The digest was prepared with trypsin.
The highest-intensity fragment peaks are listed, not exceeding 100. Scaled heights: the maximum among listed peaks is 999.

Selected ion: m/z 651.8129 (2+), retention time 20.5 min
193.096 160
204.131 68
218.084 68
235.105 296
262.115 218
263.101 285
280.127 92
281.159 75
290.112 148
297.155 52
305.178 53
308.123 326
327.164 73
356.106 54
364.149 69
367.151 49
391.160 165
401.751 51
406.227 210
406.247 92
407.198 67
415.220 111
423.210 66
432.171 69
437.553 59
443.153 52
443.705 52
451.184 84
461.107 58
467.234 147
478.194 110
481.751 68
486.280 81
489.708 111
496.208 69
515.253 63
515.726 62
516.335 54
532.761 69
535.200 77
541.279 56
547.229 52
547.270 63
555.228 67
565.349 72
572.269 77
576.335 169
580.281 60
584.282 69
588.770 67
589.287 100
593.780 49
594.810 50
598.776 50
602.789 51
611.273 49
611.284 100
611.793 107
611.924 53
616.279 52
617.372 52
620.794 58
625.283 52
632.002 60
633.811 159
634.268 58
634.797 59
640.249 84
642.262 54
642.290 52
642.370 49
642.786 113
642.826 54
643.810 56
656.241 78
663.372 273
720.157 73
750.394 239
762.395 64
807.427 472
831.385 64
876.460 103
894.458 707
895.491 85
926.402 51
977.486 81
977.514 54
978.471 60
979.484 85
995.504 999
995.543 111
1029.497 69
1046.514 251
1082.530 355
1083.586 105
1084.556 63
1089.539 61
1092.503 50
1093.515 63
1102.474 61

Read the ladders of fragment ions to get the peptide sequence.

The neutral mass calculated from the precursor m/z 651.8129 and charge 2+ is 1301.611 Da.

y ladder, starting at 19.018 for water plus a proton, read from the C-terminus:
y2 204.131: +185.113 = maybe G + K; order not shown
y3 305.178: +101.047 = T
y4 406.227: +101.049 = T
y6 576.335: +170.108 = maybe A + V, or G + L/I; order not shown
y7 663.372: +87.037 = S
y8 750.394: +87.022 = S
y9 807.427: +57.033 = G
y10 894.458: +87.031 = S
y11 995.504: +101.046 = T
y12 1082.530: +87.026 = S
Step from the final y ion to the whole peptide (MH+): 220.09 = Y with the terminal +57.02

Reading from the N-terminal end, the b series starts at a proton (1.007):
b2 308.123: +307.116 = maybe C(+57.02) + F; order not shown
b4 496.208: +188.085 = maybe S + T; order not shown
b6 640.249: +144.041 = maybe G + S; order not shown

Partial sequence: [Carbamidomethyl]-YSTSGSS{170.108}TT{185.113}.

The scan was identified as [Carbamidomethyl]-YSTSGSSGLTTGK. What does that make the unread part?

- GL: calculated 170.106, observed 170.108
- GK: calculated 185.116, observed 185.113
The whole peptide comes to 1301.610 Da, against 1301.611 measured.

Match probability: 85%
Fragment ions: 193.10 a1, 204.13 y2, 280.13 a2, 290.11 b2-H2O, 305.18 y3, 308.12 b2, 391.16 b3-H2O, 406.23 y4, 478.19 b4-H2O, 496.21 b4, 532.76 y12-H2O++, 576.34 y6, 640.25 b6, 663.37 y7, 750.39 y8, 807.43 y9, 894.46 y10, 977.49 y11-H2O, 978.47 y11-NH3, 995.50 y11, 1082.53 y12